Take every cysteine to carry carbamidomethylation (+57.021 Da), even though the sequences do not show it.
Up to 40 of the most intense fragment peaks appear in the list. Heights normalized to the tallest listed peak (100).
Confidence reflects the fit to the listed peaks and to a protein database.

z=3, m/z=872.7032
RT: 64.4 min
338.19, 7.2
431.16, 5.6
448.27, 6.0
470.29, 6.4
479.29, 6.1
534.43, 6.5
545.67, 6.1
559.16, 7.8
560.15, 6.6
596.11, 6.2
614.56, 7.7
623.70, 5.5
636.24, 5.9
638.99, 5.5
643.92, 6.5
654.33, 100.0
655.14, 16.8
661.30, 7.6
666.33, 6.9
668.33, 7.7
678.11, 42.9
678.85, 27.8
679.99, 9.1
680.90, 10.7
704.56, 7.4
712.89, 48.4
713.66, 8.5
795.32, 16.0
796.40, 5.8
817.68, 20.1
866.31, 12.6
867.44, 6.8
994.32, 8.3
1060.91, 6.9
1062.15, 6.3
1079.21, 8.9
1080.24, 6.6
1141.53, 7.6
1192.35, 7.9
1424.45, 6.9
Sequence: LGTEMEECEIPADM(ox)QAQAEEYR [0.90]
Modified residues: oxidation on M14 | Elemental formula: C106H166N28O43S3 | Error: +2.0 ppm | Cleavages seen: 10 of 21 | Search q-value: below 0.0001 | From protein: Elongation factor G (fusA, D6GR12) | Species: Filifactor alocis | Precursor neutral mass: 2615.088 Da | Stretches of unproven order: L1-E6, E7-E9, P11-A12, Q17-A18, Y21-R22
Peaks accounted for:
338.19	y2
596.11	y4
636.24	b11-H2O 2+
661.30	b6
680.90	b12 2+
712.89	y12 2+
795.32	y6
796.40	y6 M+1
866.31	y7
867.44	y7 M+1
994.32	y8
1079.21	b9
1080.24	b9 M+1
1141.53	y9
1192.35	b10
1424.45	y12

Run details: The sample was prepared from Filifactor alocis. Recorded for this sample: material: cells; medium: fastidious anaerobe agar; time: 3 days; extract: tryptic digest (PreOmics iST). Protease used: trypsin. Mass spectrometer: Orbitrap Fusion. Fragmentation method: HCD. Fragment m/z values are accurate only to about 0.5.